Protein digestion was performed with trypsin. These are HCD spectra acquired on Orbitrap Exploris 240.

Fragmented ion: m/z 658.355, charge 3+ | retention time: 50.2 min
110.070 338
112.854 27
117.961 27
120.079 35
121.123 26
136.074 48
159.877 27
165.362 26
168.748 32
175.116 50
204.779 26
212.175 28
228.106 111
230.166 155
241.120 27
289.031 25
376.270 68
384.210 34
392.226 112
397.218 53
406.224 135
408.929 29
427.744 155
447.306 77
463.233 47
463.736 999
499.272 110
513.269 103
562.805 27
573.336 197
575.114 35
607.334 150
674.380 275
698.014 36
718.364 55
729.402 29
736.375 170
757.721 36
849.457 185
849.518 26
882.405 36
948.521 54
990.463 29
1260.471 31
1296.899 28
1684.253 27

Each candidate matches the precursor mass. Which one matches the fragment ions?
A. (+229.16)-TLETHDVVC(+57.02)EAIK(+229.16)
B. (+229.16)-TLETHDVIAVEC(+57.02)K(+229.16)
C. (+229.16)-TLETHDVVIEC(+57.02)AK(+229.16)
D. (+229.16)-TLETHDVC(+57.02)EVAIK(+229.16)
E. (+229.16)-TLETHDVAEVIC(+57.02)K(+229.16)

C
Ion matches (b and y): 9 for A, 7 for B, 12 for C, 7 for D and 7 for E.

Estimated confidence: almost certain
Fragment ions: 110.07 [imm(H)]; 230.17 [tag ion]; 376.27 [y1]; 397.22 [b5-H2O++]; 406.22 [b5++]; 447.31 [y2]; 463.74 [b6++]; 513.27 [b7++]; 562.81 [b8++]; 573.34 [b3]; 607.33 [y3]; 674.38 [b4]; 718.36 [y4-H2O]; 736.38 [y4]; 849.46 [y5]; 948.52 [y6]